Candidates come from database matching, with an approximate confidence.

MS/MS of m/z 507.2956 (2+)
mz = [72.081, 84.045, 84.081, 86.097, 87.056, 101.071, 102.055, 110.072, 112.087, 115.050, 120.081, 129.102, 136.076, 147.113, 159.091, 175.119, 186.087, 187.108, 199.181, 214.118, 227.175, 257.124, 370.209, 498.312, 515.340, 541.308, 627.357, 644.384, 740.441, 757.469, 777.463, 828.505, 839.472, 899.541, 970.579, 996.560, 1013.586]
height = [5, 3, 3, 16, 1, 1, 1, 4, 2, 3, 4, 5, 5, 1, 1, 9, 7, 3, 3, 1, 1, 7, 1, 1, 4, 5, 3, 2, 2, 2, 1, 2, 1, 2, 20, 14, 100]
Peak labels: y1 = 175.119; y4 = 515.340; y5 = 644.384; y6 = 757.469; y7 = 828.505; y8 = 899.541; b1 = 115.050; b2 = 186.087; b3 = 257.124; b4 = 370.209; b8 = 839.472; y4-NH3 = 498.312; y5-NH3 = 627.357; y6-NH3 = 740.441; a1 = 87.056; precursor = 1013.586; imm(E-H2O) = 84.045; imm(L/I) = 86.097; imm(E) = 102.055; imm(R-NH3) = 112.087
Top candidate: [+43.0058]-AAAIEALRR 0.90
Formula: C42H76N16O13
Share of listed intensity explained: 69%
Backbone bonds with an ion: 6 of 8
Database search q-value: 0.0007
Species: Nematostella vectensis
Measured neutral mass: 1012.577 Da

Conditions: The sample was prepared from Nematostella vectensis. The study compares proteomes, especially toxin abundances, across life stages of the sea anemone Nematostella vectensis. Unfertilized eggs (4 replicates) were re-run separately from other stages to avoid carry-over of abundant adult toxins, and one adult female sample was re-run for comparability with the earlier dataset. Proteolysis was carried out with trypsin. The peptides were measured on Q Exactive. Fragment peaks have been charge-reduced to 1+ wherever their charge could be determined.